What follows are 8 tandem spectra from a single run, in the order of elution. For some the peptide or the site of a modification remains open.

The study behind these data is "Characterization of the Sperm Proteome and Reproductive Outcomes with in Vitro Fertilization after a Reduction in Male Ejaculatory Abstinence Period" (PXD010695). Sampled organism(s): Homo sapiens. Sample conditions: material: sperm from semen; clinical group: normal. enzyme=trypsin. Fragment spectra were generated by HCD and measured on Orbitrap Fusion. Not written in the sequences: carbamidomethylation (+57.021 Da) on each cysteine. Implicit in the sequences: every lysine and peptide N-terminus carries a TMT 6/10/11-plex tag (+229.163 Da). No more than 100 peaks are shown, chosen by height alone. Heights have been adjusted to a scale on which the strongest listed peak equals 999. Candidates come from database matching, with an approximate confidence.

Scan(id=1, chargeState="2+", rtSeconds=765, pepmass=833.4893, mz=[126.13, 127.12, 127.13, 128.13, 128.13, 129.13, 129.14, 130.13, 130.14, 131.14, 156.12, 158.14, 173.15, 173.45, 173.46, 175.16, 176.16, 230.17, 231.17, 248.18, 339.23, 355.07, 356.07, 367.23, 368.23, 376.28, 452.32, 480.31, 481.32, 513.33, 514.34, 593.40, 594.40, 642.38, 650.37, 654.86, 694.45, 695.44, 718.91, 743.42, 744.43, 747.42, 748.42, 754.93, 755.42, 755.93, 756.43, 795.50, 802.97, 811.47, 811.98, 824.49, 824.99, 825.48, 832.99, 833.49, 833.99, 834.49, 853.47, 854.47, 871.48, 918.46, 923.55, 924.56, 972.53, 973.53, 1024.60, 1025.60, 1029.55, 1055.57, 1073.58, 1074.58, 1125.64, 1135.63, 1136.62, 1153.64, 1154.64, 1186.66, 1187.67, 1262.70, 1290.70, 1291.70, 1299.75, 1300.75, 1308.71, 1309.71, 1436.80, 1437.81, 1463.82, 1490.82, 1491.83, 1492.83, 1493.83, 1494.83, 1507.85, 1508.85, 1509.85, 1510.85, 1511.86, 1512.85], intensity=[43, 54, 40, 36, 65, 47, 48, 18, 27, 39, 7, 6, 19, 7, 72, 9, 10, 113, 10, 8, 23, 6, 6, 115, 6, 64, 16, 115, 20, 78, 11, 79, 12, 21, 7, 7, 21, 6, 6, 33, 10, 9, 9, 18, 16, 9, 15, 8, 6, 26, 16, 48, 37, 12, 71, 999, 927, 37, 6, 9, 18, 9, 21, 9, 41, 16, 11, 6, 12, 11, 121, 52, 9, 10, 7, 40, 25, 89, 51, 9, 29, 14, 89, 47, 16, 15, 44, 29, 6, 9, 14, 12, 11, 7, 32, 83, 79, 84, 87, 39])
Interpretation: HLITTQTEHK (confidence 99%)
Fragment matches:
833.49: p^2
833.99: p^2 isotope
1073.58: y_7
367.23: b_1
480.31: b_2
230.17: cleaved tag
1186.66: y_8
1299.75: y_9
593.40: b_3
513.33: y_2
128.13: tag reporter
376.28: y_1
127.12: tag reporter
1074.58: y_7 isotope
1187.67: y_8 isotope
824.49: p-H2O^2
129.14: tag reporter
129.13: tag reporter
1300.75: y_9 isotope
126.13: tag reporter
972.53: y_6
1153.64: b_8
127.13: tag reporter
131.14: tag reporter
824.99: p-H2O^2 isotope
834.49: p^2 2nd isotope
128.13: tag reporter
743.42: y_4
1290.70: b_9
130.14: tag reporter
1154.64: b_8 isotope
339.23: a_1
694.45: b_4
642.38: y_3
923.55: b_6
481.32: b_2 isotope
130.13: tag reporter
871.48: y_5
973.53: y_6 isotope
452.32: a_2
1291.70: b_9 isotope
594.40: b_3 isotope
1024.60: b_7
514.34: y_2 isotope
1055.57: y_7-H2O
231.17: cleaved tag isotope
744.43: y_4 isotope
1135.63: b_8-H2O
1125.64: a_8
924.56: b_6 isotope
1262.70: a_9
795.50: b_5
650.37: y_9^2
695.44: b_4 isotope
1025.60: b_7 isotope
368.23: b_1 isotope
853.47: y_5-H2O

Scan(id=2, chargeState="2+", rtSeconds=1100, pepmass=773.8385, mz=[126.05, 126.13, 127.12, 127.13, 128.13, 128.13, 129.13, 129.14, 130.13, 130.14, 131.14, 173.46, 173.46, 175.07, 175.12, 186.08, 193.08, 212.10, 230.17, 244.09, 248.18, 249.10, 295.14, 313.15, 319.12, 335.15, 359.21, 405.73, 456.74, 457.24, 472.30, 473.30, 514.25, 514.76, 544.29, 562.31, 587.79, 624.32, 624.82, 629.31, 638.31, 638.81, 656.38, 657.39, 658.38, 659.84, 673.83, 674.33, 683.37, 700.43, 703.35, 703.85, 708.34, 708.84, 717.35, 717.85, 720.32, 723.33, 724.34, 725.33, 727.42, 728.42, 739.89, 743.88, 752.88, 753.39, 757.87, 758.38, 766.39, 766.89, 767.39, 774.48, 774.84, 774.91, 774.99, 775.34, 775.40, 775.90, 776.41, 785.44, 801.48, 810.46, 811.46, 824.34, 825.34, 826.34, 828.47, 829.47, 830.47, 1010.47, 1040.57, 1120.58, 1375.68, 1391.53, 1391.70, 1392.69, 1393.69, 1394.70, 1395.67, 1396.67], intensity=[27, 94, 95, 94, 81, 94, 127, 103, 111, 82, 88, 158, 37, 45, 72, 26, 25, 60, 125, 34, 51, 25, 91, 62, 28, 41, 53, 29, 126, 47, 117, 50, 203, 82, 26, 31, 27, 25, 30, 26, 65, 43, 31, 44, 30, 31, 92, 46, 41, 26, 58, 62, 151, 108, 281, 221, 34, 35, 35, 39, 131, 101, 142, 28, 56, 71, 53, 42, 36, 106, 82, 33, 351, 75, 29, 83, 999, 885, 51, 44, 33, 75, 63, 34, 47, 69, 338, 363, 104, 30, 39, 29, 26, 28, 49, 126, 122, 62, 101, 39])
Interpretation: unassigned

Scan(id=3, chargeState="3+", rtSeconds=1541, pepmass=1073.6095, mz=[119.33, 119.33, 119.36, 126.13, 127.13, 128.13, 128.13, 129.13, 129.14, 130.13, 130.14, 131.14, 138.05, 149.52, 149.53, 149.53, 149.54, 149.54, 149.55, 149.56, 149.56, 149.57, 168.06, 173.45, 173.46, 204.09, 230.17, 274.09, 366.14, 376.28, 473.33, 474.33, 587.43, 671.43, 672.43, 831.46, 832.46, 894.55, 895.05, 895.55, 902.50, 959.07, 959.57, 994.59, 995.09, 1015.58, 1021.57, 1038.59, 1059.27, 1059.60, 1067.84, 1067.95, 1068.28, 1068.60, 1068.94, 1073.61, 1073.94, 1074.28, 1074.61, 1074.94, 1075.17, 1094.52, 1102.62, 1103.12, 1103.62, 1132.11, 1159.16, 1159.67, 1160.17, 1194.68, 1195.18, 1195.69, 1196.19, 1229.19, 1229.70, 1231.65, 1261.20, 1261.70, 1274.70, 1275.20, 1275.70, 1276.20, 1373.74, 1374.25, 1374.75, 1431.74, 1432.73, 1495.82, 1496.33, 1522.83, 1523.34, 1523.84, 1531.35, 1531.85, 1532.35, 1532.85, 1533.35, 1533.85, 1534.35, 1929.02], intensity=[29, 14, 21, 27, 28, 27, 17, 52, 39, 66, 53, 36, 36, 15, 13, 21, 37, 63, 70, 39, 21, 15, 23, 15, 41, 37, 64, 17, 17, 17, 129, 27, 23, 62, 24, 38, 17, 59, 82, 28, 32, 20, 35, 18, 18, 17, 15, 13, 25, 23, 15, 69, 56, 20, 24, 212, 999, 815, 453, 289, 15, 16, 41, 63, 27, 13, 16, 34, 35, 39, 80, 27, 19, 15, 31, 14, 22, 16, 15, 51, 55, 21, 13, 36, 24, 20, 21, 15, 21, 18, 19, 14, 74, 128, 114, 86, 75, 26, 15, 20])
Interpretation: KLQELSSKADEASELACPTPK (confidence 99%)
Fragment matches:
1073.61: p^3
473.33: y_2
895.05: b_10^2 isotope
1195.18: b_16^2 isotope
130.13: tag reporter
230.17: cleaved tag
1103.12: b_14^2 isotope
671.43: y_4
894.55: b_10^2
130.14: tag reporter
129.13: tag reporter
1102.62: b_14^2
129.14: tag reporter
1194.68: b_16^2
831.46: y_5
1374.25: b_19^2 isotope
131.14: tag reporter
959.57: b_11^2 isotope
902.50: y_6
895.55: b_10^2 2nd isotope
127.13: tag reporter
128.13: tag reporter
474.33: y_2 isotope
1195.69: b_16^2 2nd isotope
126.13: tag reporter
1103.62: b_14^2 2nd isotope
1374.75: b_19^2 2nd isotope
672.43: y_4 isotope
587.43: b_1
959.07: b_11^2
1431.74: y_11
1196.19: b_16^2 3rd isotope
994.59: b_12^2
995.09: b_12^2 isotope
376.28: y_1
128.13: tag reporter
832.46: y_5 isotope
1015.58: y_7
1159.16: b_15^2
1274.70: b_17^2
1231.65: y_9
1373.74: b_19^2

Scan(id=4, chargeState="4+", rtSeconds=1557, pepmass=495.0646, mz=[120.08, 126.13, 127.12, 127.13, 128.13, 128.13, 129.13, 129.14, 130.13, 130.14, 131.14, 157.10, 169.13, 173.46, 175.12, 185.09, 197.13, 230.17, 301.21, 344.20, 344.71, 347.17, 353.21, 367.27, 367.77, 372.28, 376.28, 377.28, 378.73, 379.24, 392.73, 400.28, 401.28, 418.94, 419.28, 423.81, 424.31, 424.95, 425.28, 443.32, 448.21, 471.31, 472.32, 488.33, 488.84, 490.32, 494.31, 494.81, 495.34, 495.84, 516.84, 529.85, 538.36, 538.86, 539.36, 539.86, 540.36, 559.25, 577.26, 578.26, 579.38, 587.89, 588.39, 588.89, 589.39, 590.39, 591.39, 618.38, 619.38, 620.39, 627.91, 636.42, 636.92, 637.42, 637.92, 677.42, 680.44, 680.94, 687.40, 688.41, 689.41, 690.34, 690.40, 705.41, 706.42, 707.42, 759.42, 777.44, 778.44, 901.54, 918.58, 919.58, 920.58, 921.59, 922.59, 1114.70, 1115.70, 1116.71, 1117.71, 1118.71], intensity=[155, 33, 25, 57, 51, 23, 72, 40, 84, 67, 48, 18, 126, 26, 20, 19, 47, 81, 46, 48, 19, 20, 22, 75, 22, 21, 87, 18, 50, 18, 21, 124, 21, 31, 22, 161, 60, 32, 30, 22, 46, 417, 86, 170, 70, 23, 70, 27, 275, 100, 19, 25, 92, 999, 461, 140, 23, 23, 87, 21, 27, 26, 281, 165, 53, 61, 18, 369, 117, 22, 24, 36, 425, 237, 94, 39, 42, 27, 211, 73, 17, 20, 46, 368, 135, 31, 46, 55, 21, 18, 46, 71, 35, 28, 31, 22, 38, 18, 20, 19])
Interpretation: AVAFSPVTELKK (confidence 99%)
Fragment matches:
538.86: y_5^2
539.36: y_5^2 isotope
636.92: y_7^2
471.31: b_3
618.38: b_4
705.41: b_5
588.39: y_6^2
637.42: y_7^2 isotope
687.40: b_5-H2O
488.33: y_4^2
588.89: y_6^2 isotope
423.81: y_3^2
120.08: imm(F)
539.86: y_5^2 2nd isotope
706.42: b_5 isotope
169.13: PV-CO internal
400.28: b_2
619.38: b_4 isotope
637.92: y_7^2 2nd isotope
376.28: y_1
472.32: b_3 isotope
130.13: tag reporter
230.17: cleaved tag
367.27: y_2^2
688.41: b_5-H2O isotope
129.13: tag reporter
488.84: y_4^2 isotope
130.14: tag reporter
590.39: a_4
424.31: y_3^2 isotope
127.13: tag reporter
589.39: y_6^2 2nd isotope
128.13: tag reporter
131.14: tag reporter
197.13: PV internal
301.21: b_1
680.44: y_8^2
129.14: tag reporter
677.42: a_5
126.13: tag reporter
424.95: y_7^3
707.42: b_5 2nd isotope
425.28: y_7^3 isotope
579.38: y_6-H2O^2
680.94: y_8^2 isotope
127.12: tag reporter
529.85: y_5-H2O^2
627.91: y_7-H2O^2
540.36: y_5^2 3rd isotope
128.13: tag reporter
620.39: b_4 2nd isotope
443.32: a_3
367.77: y_2^2 isotope
372.28: a_2
401.28: b_2 isotope
185.09: SP internal
591.39: a_4 isotope
901.54: b_7
377.28: y_1 isotope
157.10: SP-CO internal
689.41: b_5-H2O 2nd isotope

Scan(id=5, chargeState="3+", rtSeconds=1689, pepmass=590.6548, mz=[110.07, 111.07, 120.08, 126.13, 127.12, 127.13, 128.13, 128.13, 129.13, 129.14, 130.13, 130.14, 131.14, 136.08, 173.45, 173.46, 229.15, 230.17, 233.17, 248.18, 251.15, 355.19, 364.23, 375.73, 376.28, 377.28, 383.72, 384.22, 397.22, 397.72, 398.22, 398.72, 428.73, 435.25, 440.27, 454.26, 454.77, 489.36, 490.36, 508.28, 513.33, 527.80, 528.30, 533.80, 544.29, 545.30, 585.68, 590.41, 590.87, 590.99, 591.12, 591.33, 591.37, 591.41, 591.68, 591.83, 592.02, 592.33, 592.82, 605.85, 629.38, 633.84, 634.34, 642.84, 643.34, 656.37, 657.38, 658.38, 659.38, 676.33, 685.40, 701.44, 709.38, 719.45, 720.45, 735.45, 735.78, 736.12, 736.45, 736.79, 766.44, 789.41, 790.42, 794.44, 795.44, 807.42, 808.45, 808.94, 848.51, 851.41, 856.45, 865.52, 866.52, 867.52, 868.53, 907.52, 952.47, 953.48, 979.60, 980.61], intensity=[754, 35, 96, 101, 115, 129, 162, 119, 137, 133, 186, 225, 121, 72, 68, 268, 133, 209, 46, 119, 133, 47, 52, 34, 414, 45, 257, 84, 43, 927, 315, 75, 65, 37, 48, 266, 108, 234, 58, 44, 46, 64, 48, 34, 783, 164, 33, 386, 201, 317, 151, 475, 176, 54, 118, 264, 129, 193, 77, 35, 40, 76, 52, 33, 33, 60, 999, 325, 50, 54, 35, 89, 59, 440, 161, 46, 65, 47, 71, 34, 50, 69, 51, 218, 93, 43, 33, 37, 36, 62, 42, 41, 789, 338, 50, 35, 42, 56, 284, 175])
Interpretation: unidentified

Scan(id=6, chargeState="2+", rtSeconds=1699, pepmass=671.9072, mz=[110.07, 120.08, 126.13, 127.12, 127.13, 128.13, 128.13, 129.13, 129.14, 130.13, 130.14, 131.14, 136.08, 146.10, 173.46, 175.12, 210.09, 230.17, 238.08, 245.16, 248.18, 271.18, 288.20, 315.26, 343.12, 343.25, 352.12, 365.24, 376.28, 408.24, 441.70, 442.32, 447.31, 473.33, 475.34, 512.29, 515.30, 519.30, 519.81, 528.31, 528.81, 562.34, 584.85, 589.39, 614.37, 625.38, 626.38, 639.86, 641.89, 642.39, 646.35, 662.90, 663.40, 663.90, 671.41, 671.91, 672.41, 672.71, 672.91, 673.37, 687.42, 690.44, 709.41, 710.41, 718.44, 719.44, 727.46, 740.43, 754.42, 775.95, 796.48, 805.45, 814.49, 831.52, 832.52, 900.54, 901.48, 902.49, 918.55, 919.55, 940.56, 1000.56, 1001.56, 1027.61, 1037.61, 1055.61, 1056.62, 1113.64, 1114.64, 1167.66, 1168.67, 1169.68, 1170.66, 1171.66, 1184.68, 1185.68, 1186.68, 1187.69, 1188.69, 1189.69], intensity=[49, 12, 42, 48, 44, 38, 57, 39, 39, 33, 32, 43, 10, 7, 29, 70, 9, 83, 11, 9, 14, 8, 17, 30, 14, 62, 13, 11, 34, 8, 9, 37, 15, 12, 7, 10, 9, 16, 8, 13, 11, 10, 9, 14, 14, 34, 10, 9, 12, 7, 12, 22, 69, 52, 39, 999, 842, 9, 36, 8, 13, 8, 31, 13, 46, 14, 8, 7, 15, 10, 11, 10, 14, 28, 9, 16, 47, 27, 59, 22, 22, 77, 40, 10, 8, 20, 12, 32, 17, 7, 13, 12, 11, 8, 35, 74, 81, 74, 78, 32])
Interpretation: LVFEISHLR (confidence 99%)
Fragment matches:
671.91: p^2
672.41: p^2 isotope
230.17: cleaved tag
1000.56: y_8
175.12: y_1
663.40: p-NH3^2
343.25: b_1
918.55: b_6
128.13: tag reporter
663.90: p-NH3^2 isotope
110.07: imm(H)
127.12: tag reporter
901.48: y_7
718.44: b_4
127.13: tag reporter
131.14: tag reporter
126.13: tag reporter
1001.56: y_8 isotope
129.14: tag reporter
129.13: tag reporter
128.13: tag reporter
442.32: b_2
672.91: p^2 2nd isotope
625.38: y_5
130.13: tag reporter
130.14: tag reporter
315.26: a_1
831.52: b_5
902.49: y_7 isotope
662.90: p-H2O^2
919.55: b_6 isotope
1055.61: b_7
288.20: y_2
519.30: b_7-H2O^2
900.54: b_6-H2O
754.42: y_6
719.44: b_4 isotope
589.39: b_3
528.31: b_7^2
120.08: imm(F)
1056.62: b_7 isotope
528.81: b_7^2 isotope
1027.61: a_7
512.29: y_4
626.38: y_5 isotope
584.85: b_8^2
832.52: b_5 isotope
408.24: y_3-NH3
519.81: b_7-H2O^2 isotope
690.44: a_4
271.18: y_2-NH3

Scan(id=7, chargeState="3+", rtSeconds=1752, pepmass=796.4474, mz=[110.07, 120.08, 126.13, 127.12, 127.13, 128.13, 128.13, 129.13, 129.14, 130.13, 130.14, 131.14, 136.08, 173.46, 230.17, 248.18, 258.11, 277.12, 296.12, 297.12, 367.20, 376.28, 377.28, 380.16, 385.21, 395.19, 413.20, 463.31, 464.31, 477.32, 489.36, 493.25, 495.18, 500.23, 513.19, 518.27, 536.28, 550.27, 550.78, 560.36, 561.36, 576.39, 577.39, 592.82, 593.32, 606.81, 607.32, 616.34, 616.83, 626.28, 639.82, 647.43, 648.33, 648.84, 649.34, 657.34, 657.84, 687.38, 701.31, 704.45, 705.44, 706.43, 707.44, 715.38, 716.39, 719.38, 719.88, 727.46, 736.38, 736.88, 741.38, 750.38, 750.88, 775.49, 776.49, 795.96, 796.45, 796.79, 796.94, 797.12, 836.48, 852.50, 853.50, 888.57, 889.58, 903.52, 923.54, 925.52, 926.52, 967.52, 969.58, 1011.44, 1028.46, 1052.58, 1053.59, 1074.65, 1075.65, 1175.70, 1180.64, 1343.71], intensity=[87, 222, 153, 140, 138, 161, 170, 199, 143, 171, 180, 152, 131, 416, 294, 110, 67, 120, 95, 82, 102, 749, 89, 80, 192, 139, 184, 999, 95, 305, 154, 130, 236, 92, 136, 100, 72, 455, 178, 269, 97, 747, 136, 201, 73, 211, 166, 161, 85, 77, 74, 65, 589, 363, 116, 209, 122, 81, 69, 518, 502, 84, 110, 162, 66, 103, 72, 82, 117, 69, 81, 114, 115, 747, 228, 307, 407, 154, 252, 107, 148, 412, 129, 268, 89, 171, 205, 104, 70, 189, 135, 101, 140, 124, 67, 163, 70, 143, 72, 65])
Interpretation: GVM[+15.9949]LSHDNITWIAGAVTK (confidence 99%)
Fragment matches:
376.28: y_1
576.39: y_3
775.49: y_6
648.33: b_10-H2O^2
704.45: y_5
550.27: b_8^2
648.84: b_10-H2O^2 isotope
477.32: y_2
230.17: cleaved tag
888.57: y_7
776.49: y_6 isotope
606.81: b_9^2
657.34: b_10^2
129.13: tag reporter
130.14: tag reporter
550.78: b_8^2 isotope
130.13: tag reporter
128.13: tag reporter
607.32: b_9^2 isotope
1074.65: y_8
128.13: tag reporter
126.13: tag reporter
131.14: tag reporter
1175.70: y_9
129.14: tag reporter
127.12: tag reporter
127.13: tag reporter
577.39: y_3 isotope
493.25: b_7^2
657.84: b_10^2 isotope
649.34: b_10-H2O^2 2nd isotope
750.88: b_11^2 isotope
750.38: b_11^2
377.28: y_1 isotope
889.58: y_7 isotope
110.07: imm(H)
741.38: b_11-H2O^2
1075.65: y_8 isotope
647.43: y_4

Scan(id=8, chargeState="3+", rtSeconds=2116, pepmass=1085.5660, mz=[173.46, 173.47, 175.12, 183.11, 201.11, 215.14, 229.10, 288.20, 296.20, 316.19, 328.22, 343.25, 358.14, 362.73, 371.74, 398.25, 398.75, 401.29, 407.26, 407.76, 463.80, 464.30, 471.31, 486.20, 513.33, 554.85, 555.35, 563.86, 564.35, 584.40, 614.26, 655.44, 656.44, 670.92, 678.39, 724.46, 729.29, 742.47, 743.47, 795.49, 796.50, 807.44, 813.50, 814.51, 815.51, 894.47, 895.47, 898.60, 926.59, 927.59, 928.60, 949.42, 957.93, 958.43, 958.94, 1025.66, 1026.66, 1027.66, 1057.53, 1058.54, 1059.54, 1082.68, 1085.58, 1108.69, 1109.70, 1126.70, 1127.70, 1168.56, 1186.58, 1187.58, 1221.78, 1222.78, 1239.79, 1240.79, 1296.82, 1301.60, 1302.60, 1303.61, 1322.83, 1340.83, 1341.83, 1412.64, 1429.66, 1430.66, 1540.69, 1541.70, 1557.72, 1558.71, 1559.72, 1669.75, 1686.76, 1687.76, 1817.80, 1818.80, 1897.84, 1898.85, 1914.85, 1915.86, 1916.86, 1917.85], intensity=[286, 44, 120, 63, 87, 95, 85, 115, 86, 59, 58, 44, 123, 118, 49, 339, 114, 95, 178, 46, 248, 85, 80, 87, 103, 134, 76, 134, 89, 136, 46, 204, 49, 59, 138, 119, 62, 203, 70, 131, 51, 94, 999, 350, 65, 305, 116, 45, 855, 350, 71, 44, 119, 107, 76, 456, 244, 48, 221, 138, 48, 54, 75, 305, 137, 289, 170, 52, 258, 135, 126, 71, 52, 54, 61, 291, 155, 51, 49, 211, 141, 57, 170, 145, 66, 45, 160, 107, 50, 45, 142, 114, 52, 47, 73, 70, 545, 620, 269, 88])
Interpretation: LQLASAIVTLTPMEQQDEYSENYILR (confidence 99%)
Fragment matches:
813.50: b_6
926.59: b_7
1915.86: y_15 isotope
1914.85: y_15
1025.66: b_8
927.59: b_7 isotope
814.51: b_6 isotope
894.47: y_7
1108.69: b_9-H2O
1301.60: y_10
1126.70: b_9
1916.86: y_15 2nd isotope
1186.58: y_9
1026.66: b_8 isotope
1057.53: y_8
1340.83: b_11
655.44: b_4
742.47: b_5
1127.70: b_9 isotope
1429.66: y_11
1557.72: y_12
1302.60: y_10 isotope
1430.66: y_11 isotope
1686.76: y_13
1341.83: b_11 isotope
678.39: y_5
1058.54: y_8 isotope
1109.70: b_9-H2O isotope
584.40: b_3
1187.58: y_9 isotope
795.49: b_6-H2O
1221.78: b_10-H2O
358.14: PME internal
175.12: y_1
724.46: b_5-H2O
957.93: y_15^2
895.47: y_7 isotope
288.20: y_2
1687.76: y_13 isotope
1558.71: y_12 isotope
958.43: y_15^2 isotope
401.29: y_3
215.14: TL internal
807.44: y_6
564.35: y_4
1917.85: y_15 3rd isotope
201.11: PM-CO internal
486.20: PMEQ internal
229.10: PM internal
471.31: b_2
958.94: y_15^2 2nd isotope
1897.84: y_15-NH3
1222.78: b_10-H2O isotope
928.60: b_7 2nd isotope
1898.85: y_15-NH3 isotope
743.47: b_5 isotope
1540.69: y_12-NH3
815.51: b_6 2nd isotope
729.29: PMEQQD internal
316.19: TLT internal
1412.64: y_11-NH3
1240.79: b_10 isotope
1168.56: y_9-H2O
1239.79: b_10
1817.80: y_14
796.50: b_6-H2O isotope
1303.61: y_10 2nd isotope
1559.72: y_12 2nd isotope
1322.83: b_11-H2O
656.44: b_4 isotope
1027.66: b_8 2nd isotope
1059.54: y_8 2nd isotope
1818.80: y_14 isotope
614.26: PMEQQ internal
1541.70: y_12-NH3 isotope
898.60: a_7
949.42: y_15-NH3^2
343.25: b_1